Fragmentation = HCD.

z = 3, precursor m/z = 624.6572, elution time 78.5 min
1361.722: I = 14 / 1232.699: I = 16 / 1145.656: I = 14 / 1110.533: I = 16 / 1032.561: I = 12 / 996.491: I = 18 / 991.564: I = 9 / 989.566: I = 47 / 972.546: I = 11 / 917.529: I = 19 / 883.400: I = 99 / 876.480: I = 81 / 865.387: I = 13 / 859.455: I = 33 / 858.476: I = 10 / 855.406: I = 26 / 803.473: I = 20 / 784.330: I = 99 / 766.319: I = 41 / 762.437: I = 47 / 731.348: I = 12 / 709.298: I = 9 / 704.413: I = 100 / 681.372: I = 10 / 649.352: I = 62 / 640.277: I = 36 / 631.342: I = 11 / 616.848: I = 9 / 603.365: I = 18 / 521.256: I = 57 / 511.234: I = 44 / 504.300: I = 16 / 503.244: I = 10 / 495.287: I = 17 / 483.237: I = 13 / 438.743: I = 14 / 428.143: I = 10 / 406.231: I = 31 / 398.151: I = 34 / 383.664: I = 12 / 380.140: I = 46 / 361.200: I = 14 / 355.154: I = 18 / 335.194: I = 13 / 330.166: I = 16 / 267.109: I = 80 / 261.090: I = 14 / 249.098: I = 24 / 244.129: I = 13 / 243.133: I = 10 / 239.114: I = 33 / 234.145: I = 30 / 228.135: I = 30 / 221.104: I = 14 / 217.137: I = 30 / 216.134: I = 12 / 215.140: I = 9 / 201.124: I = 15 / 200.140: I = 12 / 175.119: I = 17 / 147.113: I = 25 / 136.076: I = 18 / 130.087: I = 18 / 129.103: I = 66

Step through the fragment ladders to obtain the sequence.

The precursor, m/z 624.6572 with charge state 3+, has neutral mass 1870.950 Da.

y series read C-terminus first; origin at water plus a proton (19.018):
y1 147.113: +128.095 = K
y2 234.145: +87.032 = S
y3 335.194: +101.049 = T
y4 406.231: +71.037 = A
y5 521.256: +115.025 = D
y6 649.352: +128.096 = K
y7 762.437: +113.085 = L/I
y8 876.480: +114.043 = N
y9 989.566: +113.086 = L/I
y ion 1145.656: +156.090 = perhaps R, or G + V (order unknown)
y ion 1232.699: +87.043 = S
y ion 1361.722: +129.023 = E
Beyond the last y ion, up to the whole peptide (MH+): 510.24 = unidentified residues

With a proton (1.007) as the starting point, the b ladder from the N-terminus reads:
b2 267.109: +266.102 = perhaps E + H (order unknown)
b3 398.151: +131.042 = M
b4 511.234: +113.083 = L/I
b5 640.277: +129.043 = E
b7 784.330: +144.053 = perhaps G + S (order unknown)
b8 883.400: +99.070 = V
b9 996.491: +113.091 = L/I
b10 1110.533: +114.042 = N

Between the cleavages of b 784.330 and y 1145.656, by the precursor mass: 57.02 = G

What the steps support is <gap 266.102>MLESGVLNLKDATSK; they leave the rest open. L = Leu or Ile.

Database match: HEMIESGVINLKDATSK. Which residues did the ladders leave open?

The gap of 266.102 is HE, calculated 266.102.
Total: 1870.946 Da calculated, 1870.950 Da from the precursor.

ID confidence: 0.99
Peak labels: {"784.330": "b7", "883.400": "b8", "876.480": "y8", "267.109": "b2", "129.103": "y1-H2O", "649.352": "y6", "521.256": "y5", "989.566": "y9", "762.437": "y7", "380.140": "b3-H2O", "511.234": "b4", "766.319": "b7-H2O", "640.277": "b5", "398.151": "b3", "239.114": "a2", "859.455": "y8-NH3", "406.231": "y4", "234.145": "y2", "228.135": "internal-IN", "855.406": "a8", "147.113": "y1", "249.098": "b2-H2O", "355.154": "b6-H2O 2+", "996.491": "b9", "130.087": "y1-NH3", "495.287": "y9 2+", "330.166": "internal-IES", "1232.699": "y12", "1110.533": "b10", "1361.722": "y13", "438.743": "y8 2+", "261.090": "internal-EM", "1145.656": "y11", "865.387": "b8-H2O", "335.194": "y3", "483.237": "a4", "244.129": "internal-KD", "383.664": "b7-H2O 2+", "200.140": "internal-IN-CO", "216.134": "y2-H2O", "972.546": "y9-NH3", "631.342": "y6-H2O", "858.476": "y8-H2O", "503.244": "y5-H2O", "243.133": "internal-IE", "681.372": "y13 2+", "709.298": "b6-H2O", "616.848": "y12 2+", "215.140": "internal-IE-CO"}